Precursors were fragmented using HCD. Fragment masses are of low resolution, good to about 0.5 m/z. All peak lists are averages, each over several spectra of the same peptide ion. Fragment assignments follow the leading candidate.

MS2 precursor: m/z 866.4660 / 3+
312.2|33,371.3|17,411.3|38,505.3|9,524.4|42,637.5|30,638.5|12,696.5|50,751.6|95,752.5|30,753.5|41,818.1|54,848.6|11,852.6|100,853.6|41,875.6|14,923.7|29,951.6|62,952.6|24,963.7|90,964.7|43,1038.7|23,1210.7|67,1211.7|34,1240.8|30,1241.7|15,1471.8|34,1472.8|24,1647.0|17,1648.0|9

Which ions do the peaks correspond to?
312.2	y2
371.3	b3
411.3	y3
524.4	y4
637.5	y5
638.5	y5 isotope
696.5	b6
751.6	y6
752.5	y6 isotope
753.5	b7
818.1	b15 2+
852.6	b8
853.6	b8 isotope
951.6	b9 or y17 2+
963.7	y8
964.7	y8 isotope
1038.7	b10
1210.7	b12
1211.7	b12 isotope
1240.8	y10
1241.7	y10 isotope
1471.8	b14
1472.8	b14 isotope
1647.0	y14
1648.0	y14 isotope

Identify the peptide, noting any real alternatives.
VRDLPDGVVSGDFNYVINLLVHR
Est. probability: 0.98
Competing matches: none close

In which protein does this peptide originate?
Anthocyanidin 3-O-glucosyltransferase (BZ1, P16166), residues 194 to 216.